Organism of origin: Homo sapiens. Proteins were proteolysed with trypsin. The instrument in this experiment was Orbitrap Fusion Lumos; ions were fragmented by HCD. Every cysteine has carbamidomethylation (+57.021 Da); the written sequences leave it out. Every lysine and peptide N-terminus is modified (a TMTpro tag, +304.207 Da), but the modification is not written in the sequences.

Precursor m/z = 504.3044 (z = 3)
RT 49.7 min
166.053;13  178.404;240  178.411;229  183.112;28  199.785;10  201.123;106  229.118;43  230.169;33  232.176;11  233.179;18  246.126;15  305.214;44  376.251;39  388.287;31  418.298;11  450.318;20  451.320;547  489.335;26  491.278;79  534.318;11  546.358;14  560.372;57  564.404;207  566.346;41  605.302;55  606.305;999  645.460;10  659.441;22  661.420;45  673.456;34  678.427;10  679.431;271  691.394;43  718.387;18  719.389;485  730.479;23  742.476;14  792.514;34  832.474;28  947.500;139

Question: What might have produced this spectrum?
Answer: {"ADDILDLK": "99%"}

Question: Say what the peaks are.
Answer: 201.123 = internal-DI-CO, 229.118 = internal-DI, 305.214 = intact tag, 376.251 = b1, 451.320 = y1, 491.278 = b2, 564.404 = y2, 606.305 = b3, 661.420 = y3-H2O, 679.431 = y3, 691.394 = a4, 719.389 = b4, 792.514 = y4, 832.474 = b5, 947.500 = b6